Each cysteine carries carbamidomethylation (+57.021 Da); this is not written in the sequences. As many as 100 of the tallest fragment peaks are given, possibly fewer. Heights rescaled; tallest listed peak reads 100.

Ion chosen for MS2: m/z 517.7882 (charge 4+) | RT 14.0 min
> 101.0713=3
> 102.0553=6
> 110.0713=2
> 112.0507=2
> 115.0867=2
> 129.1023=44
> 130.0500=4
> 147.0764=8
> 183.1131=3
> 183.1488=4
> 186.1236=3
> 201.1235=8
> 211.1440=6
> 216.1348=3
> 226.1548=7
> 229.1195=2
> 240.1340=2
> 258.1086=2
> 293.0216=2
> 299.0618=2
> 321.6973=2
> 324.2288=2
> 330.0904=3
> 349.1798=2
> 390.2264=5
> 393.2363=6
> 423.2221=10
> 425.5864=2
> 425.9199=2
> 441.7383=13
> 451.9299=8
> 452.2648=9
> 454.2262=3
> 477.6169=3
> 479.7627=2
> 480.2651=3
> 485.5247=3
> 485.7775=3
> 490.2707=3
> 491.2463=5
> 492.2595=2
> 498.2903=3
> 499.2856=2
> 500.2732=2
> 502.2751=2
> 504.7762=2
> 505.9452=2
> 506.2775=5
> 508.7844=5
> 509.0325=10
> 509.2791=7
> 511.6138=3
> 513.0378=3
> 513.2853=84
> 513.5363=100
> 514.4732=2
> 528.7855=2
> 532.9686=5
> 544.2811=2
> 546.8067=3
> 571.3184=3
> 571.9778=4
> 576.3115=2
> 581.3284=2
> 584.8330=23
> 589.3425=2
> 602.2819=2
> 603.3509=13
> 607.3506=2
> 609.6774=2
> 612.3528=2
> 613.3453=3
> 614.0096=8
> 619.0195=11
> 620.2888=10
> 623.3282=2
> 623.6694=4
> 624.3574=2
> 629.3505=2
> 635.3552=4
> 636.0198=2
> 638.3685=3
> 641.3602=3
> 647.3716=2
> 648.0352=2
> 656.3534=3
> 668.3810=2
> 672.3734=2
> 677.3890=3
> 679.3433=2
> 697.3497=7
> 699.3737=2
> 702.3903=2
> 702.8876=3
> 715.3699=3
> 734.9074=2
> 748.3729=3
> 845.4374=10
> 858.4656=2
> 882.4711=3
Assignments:
147.0764,y1 +Q
491.2463,y4 +SKE
620.2888,y5 +E
748.3729,y6 +K
845.4374,y7 +P
423.2221,y7 2+
479.7627,y8 2+ +L
584.8330,y10 2+ +PL
390.2264,y10 3+
677.3890,y12 2+ +GK
451.9299,y12 3+
734.9074,y13 2+ +D
490.2707,y13 3+
532.9686,y14 3+ +K
571.3184,y15 3+ +D
614.0096,y16 3+ +K
485.5247,y17 4+ +V
229.1195,b2 +EV
715.3699,b6
612.3528,b11 2+
641.3602,b17 3+
130.0500,y1-NH3
258.1086,y2-H2O
602.2819,y5-H2O
576.3115,y10-NH3 2+
668.3810,y12-H2O 2+
454.2262,b4-H2O
697.3497,b6-H2O
349.1798,b6-H2O 2+
882.4711,b8-H2O
441.7383,b8-H2O 2+
546.8067,b10-H2O 2+
603.3509,b11-H2O 2+
102.0553,a1
201.1235,a2
513.2853,prec-H2O 4+
513.5363,prec-NH3 4+
183.1488,int. PL-CO
186.1236,int. GK
211.1440,int. PL
216.1348,int. SK
226.1548,int. KP
324.2288,int. PLL
101.0713,immonium Q
452.2648,y12 3+ isotope
485.7775,y17 4+ isotope
Best match: EVKDKDGKPLLPKESKEQ - secure
Mods: none; Chemical formula: C90H154N24O31; Theoretical neutral mass: 2067.1212 Da; Precursor mass error: +1.2 ppm; Source protein: Calpastatin (CAST, P20810); Organism: Homo sapiens

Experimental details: This one is from Homo sapiens. Sample details: genotype: CPE knockout. No protease digestion was performed before the peptides were measured. Analysis was carried out on Orbitrap Exploris 480.